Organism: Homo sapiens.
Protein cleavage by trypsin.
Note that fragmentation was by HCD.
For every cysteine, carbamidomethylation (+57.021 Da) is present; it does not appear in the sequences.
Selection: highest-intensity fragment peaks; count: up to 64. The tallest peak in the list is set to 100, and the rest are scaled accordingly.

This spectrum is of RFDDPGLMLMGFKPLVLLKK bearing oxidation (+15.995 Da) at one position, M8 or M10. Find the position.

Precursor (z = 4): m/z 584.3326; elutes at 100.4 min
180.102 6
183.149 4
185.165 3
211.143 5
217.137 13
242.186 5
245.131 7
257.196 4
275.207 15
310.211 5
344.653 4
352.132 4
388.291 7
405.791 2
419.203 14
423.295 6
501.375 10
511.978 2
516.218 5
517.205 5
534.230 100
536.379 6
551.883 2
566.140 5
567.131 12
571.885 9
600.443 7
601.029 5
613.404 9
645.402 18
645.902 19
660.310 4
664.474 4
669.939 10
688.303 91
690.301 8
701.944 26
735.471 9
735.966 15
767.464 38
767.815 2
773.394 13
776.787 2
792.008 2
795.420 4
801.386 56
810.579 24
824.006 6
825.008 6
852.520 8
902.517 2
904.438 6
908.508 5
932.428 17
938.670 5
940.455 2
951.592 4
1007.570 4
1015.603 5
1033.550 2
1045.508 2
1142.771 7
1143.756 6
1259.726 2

Judged by y11++ at 645.402, y12++ at 701.944 and b8 at 932.428, the fit is to M10 and not to M8. Site: M10. Peptide: RFDDPGLMLM(ox)GFKPLVLLKK.

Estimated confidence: very high
Peak identities: 183.149 (int. PL-CO); 211.143 (int. PL); 217.137 (int. LM-CO); 242.186 (int. LK); 245.131 (int. LM); 257.196 (y2-H2O); 275.207 (y2); 310.211 (int. PLV); 344.653 (b6++); 352.132 (int. M(ox)GF); 388.291 (y3); 405.791 (y7++); 419.203 (b3); 423.295 (int. PLVL); 501.375 (y4); 511.978 (y13+++); 516.218 (b4-H2O); 517.205 (b4-NH3); 534.230 (b4); 536.379 (int. PLVLL); 571.885 (y10++); 600.443 (y5); 601.029 (y16+++); 613.404 (y11-CH4SO++); 645.402 (y11++); 645.902 (y11++ 13C); 660.310 (a6); 664.474 (int. PLVLLK); 688.303 (b6); 690.301 (b12-NH3++); 701.944 (y12++); 735.471 (y13-CH4SO++); 735.966 (y13-CH4SO++ 13C); 767.464 (y13++); 773.394 (a7); 792.008 (y14-CH4SO++); 801.386 (b7); 810.579 (y7); 824.006 (y14++); 852.520 (y15++); 932.428 (b8); 938.670 (y8); 1045.508 (b9); 1142.771 (y10)